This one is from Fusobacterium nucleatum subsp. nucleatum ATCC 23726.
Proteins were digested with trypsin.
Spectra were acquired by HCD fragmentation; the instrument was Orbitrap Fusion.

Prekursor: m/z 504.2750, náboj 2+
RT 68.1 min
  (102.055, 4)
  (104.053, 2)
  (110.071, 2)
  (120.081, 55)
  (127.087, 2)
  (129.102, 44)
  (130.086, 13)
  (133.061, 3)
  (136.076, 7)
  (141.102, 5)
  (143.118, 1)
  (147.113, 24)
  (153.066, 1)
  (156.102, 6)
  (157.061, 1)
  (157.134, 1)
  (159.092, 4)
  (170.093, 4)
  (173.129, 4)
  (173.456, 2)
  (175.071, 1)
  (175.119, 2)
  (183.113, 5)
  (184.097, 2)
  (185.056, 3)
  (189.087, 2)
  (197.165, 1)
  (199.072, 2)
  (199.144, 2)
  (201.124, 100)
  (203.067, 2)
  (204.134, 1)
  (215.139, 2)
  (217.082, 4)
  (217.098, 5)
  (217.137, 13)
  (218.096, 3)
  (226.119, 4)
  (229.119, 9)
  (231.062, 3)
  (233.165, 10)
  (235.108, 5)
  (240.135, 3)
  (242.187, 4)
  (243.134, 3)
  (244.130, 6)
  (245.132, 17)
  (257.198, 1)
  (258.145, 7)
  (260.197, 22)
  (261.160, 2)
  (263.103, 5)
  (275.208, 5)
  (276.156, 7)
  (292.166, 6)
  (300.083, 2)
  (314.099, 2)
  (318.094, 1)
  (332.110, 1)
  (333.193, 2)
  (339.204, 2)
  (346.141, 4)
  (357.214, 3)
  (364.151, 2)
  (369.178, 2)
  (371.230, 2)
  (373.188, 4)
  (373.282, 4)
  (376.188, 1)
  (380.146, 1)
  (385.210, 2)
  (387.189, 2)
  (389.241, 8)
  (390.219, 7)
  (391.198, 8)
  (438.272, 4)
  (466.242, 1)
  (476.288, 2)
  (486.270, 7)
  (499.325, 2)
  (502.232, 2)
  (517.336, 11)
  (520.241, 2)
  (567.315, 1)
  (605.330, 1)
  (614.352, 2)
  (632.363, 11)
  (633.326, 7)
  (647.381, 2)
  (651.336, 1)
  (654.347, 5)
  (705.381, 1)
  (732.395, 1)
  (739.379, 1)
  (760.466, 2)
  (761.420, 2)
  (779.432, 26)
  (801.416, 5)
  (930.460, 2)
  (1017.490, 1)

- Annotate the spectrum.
  * 147.11 = y(1)
* 276.16 = y(2)
* 389.24 = y(3)
* 517.34 = y(4)
* 632.36 = y(5)
* 779.43 = y(6)
* 390.22 = y(6)²⁺
* 229.12 = b(2)
* 376.19 = b(3)
* 732.40 = b(6)
* 129.10 = y(1)-H2O
* 130.09 = y(1)-NH3
* 258.15 = y(2)-H2O
* 371.23 = y(3)-H2O
* 499.33 = y(4)-H2O
* 614.35 = y(5)-H2O
* 761.42 = y(6)-H2O
* 201.12 = a(2)
* 215.14 = IE-CO internal
* 233.17 = IF-CO internal
* 235.11 = FD-CO internal
* 242.19 = KI internal
* 243.13 = IE internal
* 244.13 = DK internal
* 261.16 = IF internal
* 263.10 = FD internal
* 357.21 = DKI internal
* 391.20 = FDK internal
* 102.06 = immonium E
* 120.08 = immonium F

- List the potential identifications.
  DIFDKIEK
Confidence: near certain, 99%
Close rivals: nothing close